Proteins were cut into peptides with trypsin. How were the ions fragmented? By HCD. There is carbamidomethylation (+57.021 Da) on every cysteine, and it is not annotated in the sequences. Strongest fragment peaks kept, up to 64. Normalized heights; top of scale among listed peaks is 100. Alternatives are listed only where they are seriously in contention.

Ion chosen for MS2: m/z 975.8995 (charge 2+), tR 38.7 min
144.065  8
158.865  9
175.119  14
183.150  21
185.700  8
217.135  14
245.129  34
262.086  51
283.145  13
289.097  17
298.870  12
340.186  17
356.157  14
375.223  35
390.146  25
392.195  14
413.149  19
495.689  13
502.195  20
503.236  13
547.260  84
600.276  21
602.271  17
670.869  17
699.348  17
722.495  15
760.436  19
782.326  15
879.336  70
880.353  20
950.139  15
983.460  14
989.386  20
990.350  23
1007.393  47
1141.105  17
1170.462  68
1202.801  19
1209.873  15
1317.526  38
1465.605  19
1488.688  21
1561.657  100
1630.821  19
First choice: TCQPFFYQGCDGNSNR
Confidence: 99%
Mods: only the fixed ones | Calculated monoisotopic mass: 1949.7785 Da | Precursor error: +3.1 ppm | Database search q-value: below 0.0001 | Observed mass: 1949.784 Da
Labelled peaks: [(1561.657, "y13+"), (547.260, "y5+"), (879.336, "y8+"), (1170.462, "y10+"), (262.086, "b2+"), (1007.393, "y9+"), (1317.526, "y11+"), (245.129, "internal PF"), (390.146, "b3+"), (989.386, "y9-H2O+"), (289.097, "internal CQ"), (217.135, "internal PF-CO"), (175.119, "y1+"), (392.195, "internal PFF"), (495.689, "y9-NH3++")]